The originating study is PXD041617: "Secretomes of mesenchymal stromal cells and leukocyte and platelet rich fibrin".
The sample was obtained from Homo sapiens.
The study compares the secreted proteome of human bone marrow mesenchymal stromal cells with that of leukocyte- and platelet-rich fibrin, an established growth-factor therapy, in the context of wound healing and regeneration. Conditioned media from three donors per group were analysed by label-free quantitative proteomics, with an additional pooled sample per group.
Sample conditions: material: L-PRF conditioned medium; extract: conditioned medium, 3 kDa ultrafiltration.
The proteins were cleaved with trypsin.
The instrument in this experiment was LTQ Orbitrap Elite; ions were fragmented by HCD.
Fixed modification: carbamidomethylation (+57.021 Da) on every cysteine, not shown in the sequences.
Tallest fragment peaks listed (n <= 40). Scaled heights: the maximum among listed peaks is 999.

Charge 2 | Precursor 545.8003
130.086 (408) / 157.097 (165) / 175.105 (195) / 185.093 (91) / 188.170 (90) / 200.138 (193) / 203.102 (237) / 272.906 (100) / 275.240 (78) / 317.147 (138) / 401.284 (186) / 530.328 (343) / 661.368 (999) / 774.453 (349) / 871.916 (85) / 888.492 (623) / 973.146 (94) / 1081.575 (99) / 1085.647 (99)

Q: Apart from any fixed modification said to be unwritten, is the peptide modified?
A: No modification to report.

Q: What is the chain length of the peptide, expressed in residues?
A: Peptide length = 9 residues.

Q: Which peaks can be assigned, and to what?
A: 401.284 y3; 530.328 y4; 661.368 y5; 774.453 y6; 888.492 y7; 203.102 b2; 317.147 b3; 185.093 b2-H2O; 175.105 a2

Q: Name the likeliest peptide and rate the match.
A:
- TTNIMEILR | confident, 99%

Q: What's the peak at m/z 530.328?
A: The peak at m/z 530.328 belongs to y4, i.e. the last 4 residues (EILR), charge 1+.

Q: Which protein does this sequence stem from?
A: Fibrinogen alpha chain (FGA, P02671), residues 106 to 114.

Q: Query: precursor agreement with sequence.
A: The theoretical value, m/z 545.7999, yields a relative error of +0.7 ppm.